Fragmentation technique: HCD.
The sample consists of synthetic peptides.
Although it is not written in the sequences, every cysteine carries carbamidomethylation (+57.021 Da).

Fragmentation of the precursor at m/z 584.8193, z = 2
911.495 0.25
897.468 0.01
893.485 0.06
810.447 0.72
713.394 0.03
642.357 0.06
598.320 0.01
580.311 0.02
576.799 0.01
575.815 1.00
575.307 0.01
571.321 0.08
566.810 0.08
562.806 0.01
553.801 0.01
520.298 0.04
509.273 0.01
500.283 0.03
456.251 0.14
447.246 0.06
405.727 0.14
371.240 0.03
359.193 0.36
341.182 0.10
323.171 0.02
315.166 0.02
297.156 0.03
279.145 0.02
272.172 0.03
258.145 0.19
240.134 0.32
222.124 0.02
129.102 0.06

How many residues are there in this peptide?
11 residues in total.

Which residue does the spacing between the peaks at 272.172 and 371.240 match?
A difference of 99.068 is observed; it matches valine (V), residue mass 99.068.

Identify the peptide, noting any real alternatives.
EKTPAAAEVPR
Match probability: 99%

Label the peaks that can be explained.
575.815 [precursor-H2O^2], 810.447 [y8], 359.193 [b3], 240.134 [b2-H2O], 911.495 [y9], 258.145 [b2], 405.727 [y8^2], 341.182 [b3-H2O], 571.321 [y5], 447.246 [y9-H2O^2], 893.485 [y9-H2O], 642.357 [y6], 520.298 [y10^2], 713.394 [y7], 272.172 [y2], 371.240 [y3], 500.283 [y4], 580.311 [b6-H2O], 509.273 [b5-H2O], 598.320 [b6], 897.468 [b9]